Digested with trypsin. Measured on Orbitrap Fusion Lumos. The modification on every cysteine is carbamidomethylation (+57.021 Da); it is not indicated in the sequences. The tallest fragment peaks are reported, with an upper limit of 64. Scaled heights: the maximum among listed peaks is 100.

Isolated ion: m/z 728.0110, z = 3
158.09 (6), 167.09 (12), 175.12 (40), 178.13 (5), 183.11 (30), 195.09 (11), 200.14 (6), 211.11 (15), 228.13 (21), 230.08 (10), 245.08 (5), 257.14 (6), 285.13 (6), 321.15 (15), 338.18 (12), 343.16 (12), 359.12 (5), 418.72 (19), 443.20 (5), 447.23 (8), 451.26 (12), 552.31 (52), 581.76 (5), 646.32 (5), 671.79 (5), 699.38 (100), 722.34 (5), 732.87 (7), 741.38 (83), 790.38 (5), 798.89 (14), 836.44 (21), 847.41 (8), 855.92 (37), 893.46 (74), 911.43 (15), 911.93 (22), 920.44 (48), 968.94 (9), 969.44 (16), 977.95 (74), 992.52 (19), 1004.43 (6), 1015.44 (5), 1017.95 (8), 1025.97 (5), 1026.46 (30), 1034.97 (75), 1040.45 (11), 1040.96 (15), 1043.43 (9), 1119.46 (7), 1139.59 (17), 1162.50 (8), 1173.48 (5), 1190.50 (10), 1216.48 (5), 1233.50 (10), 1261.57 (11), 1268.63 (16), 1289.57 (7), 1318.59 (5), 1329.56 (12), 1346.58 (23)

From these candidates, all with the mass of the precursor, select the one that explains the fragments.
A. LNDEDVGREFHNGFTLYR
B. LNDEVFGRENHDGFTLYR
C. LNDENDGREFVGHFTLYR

Answer: C, LNDENDGREFVGHFTLYR. Series b and y, matched ions: 11 for A, 11 for B and 24 for C.

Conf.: 99%
Ions assigned: 699.38 [y5]; 741.38 [y12^2+]; 1034.97 [y17^2+]; 977.95 [y16^2+]; 893.46 [y7]; 552.31 [y4]; 920.44 [y15^2+]; 175.12 [y1]; 855.92 [y14^2+]; 1026.46 [y17-NH3^2+]; 1346.58 [b12]; 911.93 [y15-NH3^2+]; 836.44 [y6]; 228.13 [b2]; 992.52 [y8]; 418.72 [y6^2+]; 1139.59 [y9]; 969.44 [y16-NH3^2+]; 1268.63 [y10]; 321.15 [y2-NH3]; 211.11 [b2-NH3]; 911.43 [y15-H2O^2+]; 798.89 [y13^2+]; 1329.56 [b12-NH3]; 451.26 [y3]; 343.16 [b3]; 338.18 [y2]; 167.09 [internal-GH-CO]; 1261.57 [a11]; 195.09 [internal-GH]; 230.08 [internal-ND]; 1190.50 [b10]; 968.94 [y16-H2O^2+]; 1043.43 [b9]; 447.23 [y7^2+]; 1162.50 [a10]; 847.41 [y14-NH3^2+]; 732.87 [y12-NH3^2+]; 1289.57 [b11]; 285.13 [internal-HF]; 158.09 [y1-NH3]; 257.14 [internal-HF-CO]; 200.14 [a2]; 1015.44 [a9]; 443.20 [internal-GHFT]; 1025.97 [y17-H2O^2+]; 722.34 [p-NH3^3+]; 1318.59 [a12]; 245.08 [internal-DE]; 1173.48 [b10-NH3]; 790.38 [y13-NH3^2+]; 359.12 [internal-NDE]